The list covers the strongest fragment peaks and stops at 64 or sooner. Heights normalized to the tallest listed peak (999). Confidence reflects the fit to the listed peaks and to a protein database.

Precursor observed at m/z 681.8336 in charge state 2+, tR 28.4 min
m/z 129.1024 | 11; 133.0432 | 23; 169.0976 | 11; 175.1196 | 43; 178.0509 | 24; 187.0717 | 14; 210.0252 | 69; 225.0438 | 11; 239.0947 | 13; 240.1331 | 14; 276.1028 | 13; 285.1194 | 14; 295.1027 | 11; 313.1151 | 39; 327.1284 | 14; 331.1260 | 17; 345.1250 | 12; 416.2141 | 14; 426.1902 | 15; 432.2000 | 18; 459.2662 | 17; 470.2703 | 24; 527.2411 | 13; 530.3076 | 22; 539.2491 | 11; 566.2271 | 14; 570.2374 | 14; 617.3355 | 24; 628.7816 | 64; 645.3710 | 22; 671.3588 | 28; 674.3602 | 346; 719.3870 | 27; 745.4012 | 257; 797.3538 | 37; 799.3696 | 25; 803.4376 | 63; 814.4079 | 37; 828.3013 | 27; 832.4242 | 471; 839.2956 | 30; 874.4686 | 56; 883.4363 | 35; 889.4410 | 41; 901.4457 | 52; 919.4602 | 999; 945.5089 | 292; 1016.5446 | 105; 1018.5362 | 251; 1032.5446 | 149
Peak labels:
ion	m/z
y11	919.46
y10	832.42
y8	674.36
y9	745.40
y12	1032.54
y11-H2O	901.45
y1	175.12
b4-H2O	313.12
y7	617.34
y6	530.31
y5	459.27
b4	331.13
b2	187.07
Best hit: ADGSLSSAGSAGGAVR [99%]
Modified residues: none
Monoisotopic mass: 1361.6535 Da
Mass error: -0.6 ppm
Bonds covered: 10 of 15
Organism: Chlamydomonas reinhardtii
Precursor neutral mass: 1361.653 Da
Residues the ladder does not order: A1-D2, G3-S4, G12-V15

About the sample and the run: The material is from Chlamydomonas reinhardtii. Proteolysis was carried out with trypsin. Acquisition was done on Q Exactive HF.